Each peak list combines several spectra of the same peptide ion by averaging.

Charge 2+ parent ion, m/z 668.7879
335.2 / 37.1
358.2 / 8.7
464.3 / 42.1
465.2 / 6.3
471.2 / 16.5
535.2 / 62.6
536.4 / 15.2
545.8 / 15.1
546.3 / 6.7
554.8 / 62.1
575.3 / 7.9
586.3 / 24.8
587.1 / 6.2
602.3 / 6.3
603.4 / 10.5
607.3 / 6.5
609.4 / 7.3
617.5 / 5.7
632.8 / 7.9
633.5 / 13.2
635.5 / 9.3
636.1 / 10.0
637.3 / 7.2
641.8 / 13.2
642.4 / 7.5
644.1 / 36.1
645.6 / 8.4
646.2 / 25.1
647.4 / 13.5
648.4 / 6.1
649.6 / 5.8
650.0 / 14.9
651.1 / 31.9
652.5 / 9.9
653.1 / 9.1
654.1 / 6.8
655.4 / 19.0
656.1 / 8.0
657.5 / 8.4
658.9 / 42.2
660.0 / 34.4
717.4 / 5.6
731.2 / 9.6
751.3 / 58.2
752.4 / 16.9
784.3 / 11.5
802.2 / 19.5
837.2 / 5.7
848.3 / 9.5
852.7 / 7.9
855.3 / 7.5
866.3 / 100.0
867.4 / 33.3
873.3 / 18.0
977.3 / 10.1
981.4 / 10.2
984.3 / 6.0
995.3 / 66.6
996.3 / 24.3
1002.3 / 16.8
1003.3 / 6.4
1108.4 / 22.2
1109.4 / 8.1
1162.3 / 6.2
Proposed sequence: LDIEDSEAEC[+57.0215]R (prob. 99%)
Mods: carbamidomethylation on C10; Chemical formula: C52H85N15O24S; Calculated mass: 1335.5613 Da; Bonds covered: 8 of 10; From protein: Microtubule-actin cross-linking factor 1 (Macf1, D3ZHV2); Location: 3112-3122; Order not shown by the fragments: L1-D2, S6-E7
Peak identities: 866.3 [y7], 995.3 [y8], 535.2 [y4], 554.8 [y9++], 751.3 [y6], 464.3 [y3], 335.2 [y2], 867.4 [y7 isotope], 646.2 [y5-H2O], 586.3 [b5], 996.3 [y8 isotope], 1108.4 [y9], 802.2 [b7], 873.3 [b8], 752.4 [y6 isotope], 1002.3 [b9], 471.2 [b4], 545.8 [y9-H2O++], 784.3 [b7-H2O], 603.4 [y10-H2O++], 977.3 [y8-H2O], 848.3 [y7-H2O], 1109.4 [y9 isotope], 855.3 [b8-H2O], 1003.3 [b9 isotope], 465.2 [y3 isotope], 1162.3 [b10], 984.3 [b9-H2O]

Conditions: The sample was sourced from Rattus norvegicus. The peptide ions were fragmented by CID. Expect fragment mass errors of up to 0.5 m/z.